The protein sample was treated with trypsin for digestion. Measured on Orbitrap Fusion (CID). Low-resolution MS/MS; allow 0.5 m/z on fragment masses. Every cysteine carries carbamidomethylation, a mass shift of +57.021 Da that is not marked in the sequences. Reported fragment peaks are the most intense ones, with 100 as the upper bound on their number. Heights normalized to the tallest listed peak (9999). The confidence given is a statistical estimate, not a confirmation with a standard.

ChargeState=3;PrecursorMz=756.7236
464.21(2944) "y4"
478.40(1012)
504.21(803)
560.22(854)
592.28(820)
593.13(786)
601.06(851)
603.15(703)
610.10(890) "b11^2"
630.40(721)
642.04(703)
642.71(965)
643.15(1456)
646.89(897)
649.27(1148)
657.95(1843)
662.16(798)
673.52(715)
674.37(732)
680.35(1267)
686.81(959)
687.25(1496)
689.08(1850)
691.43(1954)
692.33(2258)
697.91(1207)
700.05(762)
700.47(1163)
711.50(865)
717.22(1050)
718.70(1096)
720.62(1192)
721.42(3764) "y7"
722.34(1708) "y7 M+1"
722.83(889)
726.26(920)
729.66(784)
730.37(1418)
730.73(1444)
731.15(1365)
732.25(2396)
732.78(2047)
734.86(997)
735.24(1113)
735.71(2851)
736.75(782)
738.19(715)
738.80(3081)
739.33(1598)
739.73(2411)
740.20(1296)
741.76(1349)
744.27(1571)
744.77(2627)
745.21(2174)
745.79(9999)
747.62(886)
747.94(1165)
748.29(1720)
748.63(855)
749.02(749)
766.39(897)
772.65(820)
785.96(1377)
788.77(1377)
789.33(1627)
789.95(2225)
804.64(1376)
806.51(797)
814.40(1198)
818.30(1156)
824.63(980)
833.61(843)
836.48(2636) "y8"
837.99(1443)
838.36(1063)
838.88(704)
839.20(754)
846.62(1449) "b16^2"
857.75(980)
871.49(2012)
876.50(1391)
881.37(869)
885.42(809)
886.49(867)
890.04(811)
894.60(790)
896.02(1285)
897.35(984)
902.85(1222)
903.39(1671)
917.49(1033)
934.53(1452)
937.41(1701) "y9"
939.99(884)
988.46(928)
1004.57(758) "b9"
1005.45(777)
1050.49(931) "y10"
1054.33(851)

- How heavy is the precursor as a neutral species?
  Take the m/z, subtract 1.00728, multiply what remains by 3, and you get 2267.149 Da.

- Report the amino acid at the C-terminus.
  That is arginine (R).

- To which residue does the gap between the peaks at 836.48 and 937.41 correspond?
  Gap: 100.93 | Match: threonine (T) | Residue mass: 101.05

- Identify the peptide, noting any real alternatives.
  IYADKENGIITLTDSGIGMTR [high]

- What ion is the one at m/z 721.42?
  The peak at m/z 721.42 belongs to y7, i.e. the last 7 residues (SGIGMTR), charge 1+.